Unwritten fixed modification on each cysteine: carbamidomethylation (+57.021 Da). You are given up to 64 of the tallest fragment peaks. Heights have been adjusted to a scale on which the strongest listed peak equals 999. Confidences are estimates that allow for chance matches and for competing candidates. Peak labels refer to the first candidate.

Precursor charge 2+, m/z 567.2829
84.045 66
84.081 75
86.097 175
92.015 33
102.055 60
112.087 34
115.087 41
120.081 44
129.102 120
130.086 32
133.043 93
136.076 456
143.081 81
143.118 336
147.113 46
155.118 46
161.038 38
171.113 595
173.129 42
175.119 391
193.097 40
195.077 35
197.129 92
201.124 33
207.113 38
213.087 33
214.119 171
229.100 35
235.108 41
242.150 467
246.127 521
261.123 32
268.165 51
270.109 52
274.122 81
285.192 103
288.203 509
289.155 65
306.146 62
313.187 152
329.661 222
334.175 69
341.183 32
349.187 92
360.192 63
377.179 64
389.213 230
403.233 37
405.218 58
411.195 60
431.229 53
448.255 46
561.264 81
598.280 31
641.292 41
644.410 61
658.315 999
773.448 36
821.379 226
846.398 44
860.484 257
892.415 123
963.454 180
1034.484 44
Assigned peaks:
m/z 175.119: y1+
m/z 389.213: y3+
m/z 561.264: y5+
m/z 658.315: y6+
m/z 329.661: y6++
m/z 821.379: y7+
m/z 411.195: y7++
m/z 892.415: y8+
m/z 963.454: y9+
m/z 1034.484: y10+
m/z 171.113: b2+
m/z 242.150: b3+
m/z 313.187: b4+
m/z 641.292: y6-NH3+
m/z 143.118: a2+
m/z 285.192: a4+
m/z 115.087: internal AA-CO
m/z 143.081: internal AA
m/z 207.113: internal AY-CO
m/z 214.119: internal AAA
m/z 235.108: internal AY
m/z 261.123: internal YP
m/z 270.109: internal PGD
m/z 306.146: internal AAY
m/z 377.179: internal AAAY
m/z 112.087: R-NH3 immonium
m/z 136.076: Y immonium
Best match: VAAAYPGDVDR, very strong
Error: -0.0 ppm
Share of listed intensity explained: 62%
Bonds covered: 8 of 10
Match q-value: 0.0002
Precursor neutral mass: 1132.551 Da

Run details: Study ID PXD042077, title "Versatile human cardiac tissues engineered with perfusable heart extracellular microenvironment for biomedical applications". In terms of species, the sample is from Sus scrofa domesticus. Conditions of this sample: material: decellularized heart extracellular matrix hydrogel. Digestion: trypsin. Instrument and fragmentation method: Q Exactive HF, HCD.